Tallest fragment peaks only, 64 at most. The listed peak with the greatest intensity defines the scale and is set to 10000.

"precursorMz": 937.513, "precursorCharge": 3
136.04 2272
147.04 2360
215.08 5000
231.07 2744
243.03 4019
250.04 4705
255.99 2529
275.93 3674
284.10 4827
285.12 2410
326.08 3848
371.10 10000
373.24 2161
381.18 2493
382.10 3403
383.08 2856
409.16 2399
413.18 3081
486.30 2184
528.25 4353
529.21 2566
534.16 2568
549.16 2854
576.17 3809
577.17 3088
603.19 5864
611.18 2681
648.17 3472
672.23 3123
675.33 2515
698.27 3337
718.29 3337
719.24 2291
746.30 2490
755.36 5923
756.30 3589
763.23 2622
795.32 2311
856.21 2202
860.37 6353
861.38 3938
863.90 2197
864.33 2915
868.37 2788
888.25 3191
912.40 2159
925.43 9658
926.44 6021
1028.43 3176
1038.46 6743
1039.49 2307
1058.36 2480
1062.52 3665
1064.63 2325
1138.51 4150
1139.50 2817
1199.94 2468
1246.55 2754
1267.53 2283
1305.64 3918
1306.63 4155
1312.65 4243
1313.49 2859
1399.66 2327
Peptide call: LEQFQPDIIHVANPAVLGLGGLFYAK (confident, 99%)
Mods: none
Monoisotopic mass: 2809.5167 Da
Bond coverage: 15 of 25
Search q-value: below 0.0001
Protein: Glycosyl transferase, group 1 (Tery_0399, Q119F9)
Protein positions: 79-104
Organism: Trichodesmium erythraeum
Neutral mass: 2809.517 Da
Ion assignments:
136.04 → Imm-Y
147.04 → y(1)
215.08 → a(2)
243.03 → b(2)
371.10 → b(3)
381.18 → y(3)
486.30 → b(8)++
528.25 → y(4)
611.18 → b(10)++
698.27 → y(6)
746.30 → y(15)++
755.36 → y(7)
756.30 → y(7) isotope
795.32 → y(16)++
864.33 → y(17)++
868.37 → y(8)
925.43 → y(9)
926.44 → y(9) isotope
1028.43 → b(19)++
1038.46 → y(10)
1039.49 → y(10) isotope
1305.64 → y(13)

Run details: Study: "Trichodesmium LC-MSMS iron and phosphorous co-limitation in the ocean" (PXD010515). Derived from Trichodesmium erythraeum IMS101. Sample details: strain: IMS101. Enzyme: trypsin. Spectra were acquired on Orbitrap Fusion. The fragment scans are low resolution (about ±0.5 m/z).